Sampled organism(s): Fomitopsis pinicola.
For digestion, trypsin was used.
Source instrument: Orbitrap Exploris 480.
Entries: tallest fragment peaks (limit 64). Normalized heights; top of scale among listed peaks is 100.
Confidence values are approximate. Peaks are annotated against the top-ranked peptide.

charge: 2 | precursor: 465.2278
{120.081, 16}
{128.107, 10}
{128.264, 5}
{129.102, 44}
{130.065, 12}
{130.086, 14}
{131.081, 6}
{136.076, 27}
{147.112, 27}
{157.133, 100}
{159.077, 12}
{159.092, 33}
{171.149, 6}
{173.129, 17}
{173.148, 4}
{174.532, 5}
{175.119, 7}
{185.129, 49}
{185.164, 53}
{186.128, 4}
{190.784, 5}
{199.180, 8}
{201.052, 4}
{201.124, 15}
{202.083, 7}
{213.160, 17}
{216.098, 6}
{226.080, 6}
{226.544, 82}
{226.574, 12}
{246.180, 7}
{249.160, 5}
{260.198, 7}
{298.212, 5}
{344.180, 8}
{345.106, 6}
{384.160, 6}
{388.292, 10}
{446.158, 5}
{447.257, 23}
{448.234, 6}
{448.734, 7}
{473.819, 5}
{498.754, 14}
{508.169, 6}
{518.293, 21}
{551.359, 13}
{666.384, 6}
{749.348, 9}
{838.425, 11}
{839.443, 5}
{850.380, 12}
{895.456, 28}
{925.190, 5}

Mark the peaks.
147.112 y1 +K | 246.180 y2 +V | 447.257 y4 +SN | 518.293 y5 +A | 226.080 b2 +(pyro)-QN | 129.102 y1-H2O | 130.086 y1-NH3 | 344.180 y6-NH3²⁺ | 384.160 a3 | 159.092 immonium W

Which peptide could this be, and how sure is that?
(pyro)-QNWASNVK - secure, 99%
Apparently also in the isolation window: ALLVTGGDDYKIK [z=3] - 185.129 b2 | 260.198 y2 | 298.212 b3 | 388.292 y3 | 666.384 y5 | 838.425 y7